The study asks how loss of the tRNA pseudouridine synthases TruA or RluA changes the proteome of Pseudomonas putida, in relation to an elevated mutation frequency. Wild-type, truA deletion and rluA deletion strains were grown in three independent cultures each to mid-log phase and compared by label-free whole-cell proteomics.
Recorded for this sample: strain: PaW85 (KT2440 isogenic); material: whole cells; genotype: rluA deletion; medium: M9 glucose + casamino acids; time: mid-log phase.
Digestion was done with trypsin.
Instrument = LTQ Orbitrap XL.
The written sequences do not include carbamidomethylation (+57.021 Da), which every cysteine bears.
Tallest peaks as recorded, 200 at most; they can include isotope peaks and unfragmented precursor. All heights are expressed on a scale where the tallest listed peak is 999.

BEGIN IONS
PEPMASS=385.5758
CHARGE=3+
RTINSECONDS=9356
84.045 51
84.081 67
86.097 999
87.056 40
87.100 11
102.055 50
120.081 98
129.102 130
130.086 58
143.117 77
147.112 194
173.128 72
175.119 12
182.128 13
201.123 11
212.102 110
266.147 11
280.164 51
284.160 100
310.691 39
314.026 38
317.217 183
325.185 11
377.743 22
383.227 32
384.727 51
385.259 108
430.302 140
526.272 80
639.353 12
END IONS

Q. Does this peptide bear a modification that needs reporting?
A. No modification to report.

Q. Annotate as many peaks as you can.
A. y1 (147.112), y3 (317.217), y4 (430.302), y7++ (377.743), b2 (201.123), y1-H2O (129.102), y1-NH3 (130.086), b3-H2O (284.160), b4-H2O (383.227), a2 (173.128), int PN (212.102), int PNI (325.185), imm(K-NH3) (84.081), imm(L/I) (86.097), imm(N) (87.056), imm(L/I) M+1 (87.100)

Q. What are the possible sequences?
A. LSTVPNIIGIK
ID confidence: 99%

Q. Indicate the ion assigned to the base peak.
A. m/z 86.097 corresponds to imm(L/I), i.e. the immonium ion of leucine or isoleucine.

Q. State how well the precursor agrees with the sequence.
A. Calculation gives m/z 385.5763, hence an error of -1.3 ppm.

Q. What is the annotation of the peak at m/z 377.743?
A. The peak at m/z 377.743 belongs to y7++, i.e. the last 7 residues (PNIIGIK), charge 2+.